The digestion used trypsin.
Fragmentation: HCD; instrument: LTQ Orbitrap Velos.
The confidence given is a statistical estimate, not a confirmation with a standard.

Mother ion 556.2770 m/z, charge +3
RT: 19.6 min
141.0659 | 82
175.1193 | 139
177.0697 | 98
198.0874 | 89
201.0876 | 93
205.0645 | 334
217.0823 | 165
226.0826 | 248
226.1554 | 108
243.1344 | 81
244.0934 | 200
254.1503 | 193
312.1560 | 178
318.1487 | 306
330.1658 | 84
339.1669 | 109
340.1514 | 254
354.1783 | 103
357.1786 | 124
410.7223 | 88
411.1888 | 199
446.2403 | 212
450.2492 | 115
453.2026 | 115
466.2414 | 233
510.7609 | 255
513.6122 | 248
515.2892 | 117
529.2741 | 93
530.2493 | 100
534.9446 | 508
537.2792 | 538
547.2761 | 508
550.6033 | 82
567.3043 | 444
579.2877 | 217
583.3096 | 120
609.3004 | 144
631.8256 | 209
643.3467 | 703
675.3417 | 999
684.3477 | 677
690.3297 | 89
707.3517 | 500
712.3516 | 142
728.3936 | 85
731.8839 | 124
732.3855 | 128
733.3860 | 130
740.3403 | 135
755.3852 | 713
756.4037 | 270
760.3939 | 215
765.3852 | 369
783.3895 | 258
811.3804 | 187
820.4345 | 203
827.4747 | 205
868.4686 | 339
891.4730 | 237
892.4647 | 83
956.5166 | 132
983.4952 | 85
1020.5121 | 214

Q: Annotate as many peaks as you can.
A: 450.2492 (y3), 579.2877 (y4), 707.3517 (y5), 354.1783 (y5(2+)), 820.4345 (y6), 410.7223 (y6(2+)), 891.4730 (y7), 446.2403 (y7(2+)), 1020.5121 (y8), 510.7609 (y8(2+)), 567.3043 (y9(2+)), 631.8256 (y10(2+)), 675.3417 (y11(2+)), 731.8839 (y12(2+)), 760.3939 (y13(2+)), 205.0645 (b2), 318.1487 (b3), 690.3297 (y5-NH3), 827.4747 (y7-CH4SO), 956.5166 (y8-CH4SO), 643.3467 (y11-CH4SO(2+)), 728.3936 (y13-CH4SO(2+)), 141.0659 (b2-CH4SO), 254.1503 (b3-CH4SO), 583.3096 (b6-CH4SO), 712.3516 (b7-CH4SO), 783.3895 (b8-CH4SO), 177.0697 (a2), 534.9446 (precursor-CH4SO(3+)), 550.6033 (precursor-NH3(3+)), 312.1560 (int LSE-H2O), 330.1658 (int LSE), 732.3855 (y12(2+) isotope)

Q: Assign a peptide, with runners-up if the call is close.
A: M(+15.99)GLSEIEAIQEM(+15.99)RK
Estimated probability: 99%
Other possibilities: n/a

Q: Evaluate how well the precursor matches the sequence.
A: m/z (calc) = 556.2761; error = +1.5 ppm.

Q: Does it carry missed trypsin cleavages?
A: Missed cleavages: 1; C-terminal to R13.